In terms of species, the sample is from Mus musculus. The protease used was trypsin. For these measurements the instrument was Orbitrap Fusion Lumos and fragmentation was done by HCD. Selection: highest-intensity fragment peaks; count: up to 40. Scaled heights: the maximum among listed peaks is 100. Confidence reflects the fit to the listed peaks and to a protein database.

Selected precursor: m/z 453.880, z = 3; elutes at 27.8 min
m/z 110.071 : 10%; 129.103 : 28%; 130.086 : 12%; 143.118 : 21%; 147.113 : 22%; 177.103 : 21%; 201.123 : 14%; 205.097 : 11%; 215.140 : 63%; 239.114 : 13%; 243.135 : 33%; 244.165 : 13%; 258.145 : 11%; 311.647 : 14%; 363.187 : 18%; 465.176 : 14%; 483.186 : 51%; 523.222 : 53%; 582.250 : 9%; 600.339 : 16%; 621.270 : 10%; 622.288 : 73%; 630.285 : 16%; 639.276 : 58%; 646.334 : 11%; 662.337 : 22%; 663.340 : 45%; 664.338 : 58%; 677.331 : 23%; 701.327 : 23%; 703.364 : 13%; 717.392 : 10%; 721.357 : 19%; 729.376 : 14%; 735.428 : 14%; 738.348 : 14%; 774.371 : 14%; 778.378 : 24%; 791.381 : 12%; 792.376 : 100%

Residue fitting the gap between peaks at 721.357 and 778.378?
The gap amounts to 57.021; the matching residue is glycine (G) at residue mass 57.021.

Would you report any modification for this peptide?
Yes. To be listed: carbamidomethylation on C9.

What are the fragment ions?
622.288 y5
639.276 b6
523.222 y4
483.186 b4
129.103 y1-H2O
778.378 y7
147.113 y1
721.357 y6
363.187 y3
311.647 y5++
738.348 b7
465.176 b4-H2O
239.114 b2
130.086 y1-NH3
258.145 y2-H2O
110.071 immonium H
621.270 b6-H2O
582.250 b5

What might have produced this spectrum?
* HTEDVGVVC[+57.0215]SEK, 99%

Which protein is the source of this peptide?
Lysyl oxidase homolog 2 (Loxl2, P58022), residues 153 to 164.

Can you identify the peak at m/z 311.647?
The peak at m/z 311.647 belongs to y5++, i.e. the last 5 residues (VCSEK), charge 2+.

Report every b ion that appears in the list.
b2, b4, b5, b6 and b7.

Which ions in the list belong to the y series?
y1, y3, y4, y5, y6 and y7.